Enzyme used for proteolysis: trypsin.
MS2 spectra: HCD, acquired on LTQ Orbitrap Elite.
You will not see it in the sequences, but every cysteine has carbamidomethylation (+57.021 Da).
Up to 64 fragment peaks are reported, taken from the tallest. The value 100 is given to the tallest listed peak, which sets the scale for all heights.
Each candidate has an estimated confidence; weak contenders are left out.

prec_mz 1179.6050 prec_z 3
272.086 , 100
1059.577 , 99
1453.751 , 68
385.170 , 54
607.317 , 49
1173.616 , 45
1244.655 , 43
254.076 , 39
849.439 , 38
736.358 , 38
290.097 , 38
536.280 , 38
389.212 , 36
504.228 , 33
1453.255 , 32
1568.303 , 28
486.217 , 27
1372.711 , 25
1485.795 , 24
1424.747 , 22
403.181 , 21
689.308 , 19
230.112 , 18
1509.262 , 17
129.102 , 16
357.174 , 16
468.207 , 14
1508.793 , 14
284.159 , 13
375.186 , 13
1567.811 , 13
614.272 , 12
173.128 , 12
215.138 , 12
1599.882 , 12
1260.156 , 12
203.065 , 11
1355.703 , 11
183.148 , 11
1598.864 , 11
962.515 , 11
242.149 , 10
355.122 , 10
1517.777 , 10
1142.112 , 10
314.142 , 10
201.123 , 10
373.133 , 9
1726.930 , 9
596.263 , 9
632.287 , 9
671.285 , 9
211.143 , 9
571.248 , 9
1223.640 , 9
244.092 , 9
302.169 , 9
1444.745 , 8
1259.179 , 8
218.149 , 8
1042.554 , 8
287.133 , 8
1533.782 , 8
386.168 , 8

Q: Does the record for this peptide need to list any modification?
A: None to report.

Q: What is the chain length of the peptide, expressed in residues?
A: It contains 33 residues.

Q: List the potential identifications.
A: DSSITQGPSFAYGELEKQLLQANPILEAFGNAK, 0.99

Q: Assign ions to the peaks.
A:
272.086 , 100 b3-18
1059.577 , 99 y10
1453.751 , 68 y27^2 iso1
385.170 , 54 b4-18
607.317 , 49 y6
1173.616 , 45 y11
1244.655 , 43 y12
254.076 , 39 ?
849.439 , 38 y8
736.358 , 38 y7
290.097 , 38 b3
536.280 , 38 y5
389.212 , 36 y4
504.228 , 33 b5
1453.255 , 32 y27^2
1568.303 , 28 y29^2 iso1
486.217 , 27 b5-18
1372.711 , 25 y13
1485.795 , 24 y14
1424.747 , 22 y26^2
403.181 , 21 b4
689.308 , 19 b7
230.112 , 18 int. TQ
1509.262 , 17 ?
129.102 , 16 y1-18
357.174 , 16 ?
468.207 , 14 ?
1508.793 , 14 ?
284.159 , 13 int. SIT-18
375.186 , 13 a4
1567.811 , 13 y29^2
614.272 , 12 b6-18
173.128 , 12 ?
215.138 , 12 int. IT
1599.882 , 12 ?
1260.156 , 12 ?
203.065 , 11 b2
1355.703 , 11 y13-17
183.148 , 11 int. PI-28
1598.864 , 11 y15
962.515 , 11 y9
242.149 , 10 int. QL
355.122 , 10 ?
1517.777 , 10 ?
1142.112 , 10 y21^2
314.142 , 10 int. QAN
201.123 , 10 y2-17
373.133 , 9 ?
1726.930 , 9 y16
596.263 , 9 ?
632.287 , 9 b6
671.285 , 9 b7-18
211.143 , 9 int. PI
571.248 , 9 ?
1223.640 , 9 y22^2
244.092 , 9 ?
302.169 , 9 int. SIT
1444.745 , 8 y27-17^2
1259.179 , 8 y23^2
218.149 , 8 y2
1042.554 , 8 y10-17
287.133 , 8 int. TQG
1533.782 , 8 ?
386.168 , 8 ?

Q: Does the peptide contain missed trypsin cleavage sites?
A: It contains 1, located after K17.

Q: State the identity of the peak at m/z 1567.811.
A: m/z 1567.811 corresponds to y29^2, i.e. the last 29 residues (TQGPSFAYGELEKQLLQANPILEAFGNAK), charge 2+.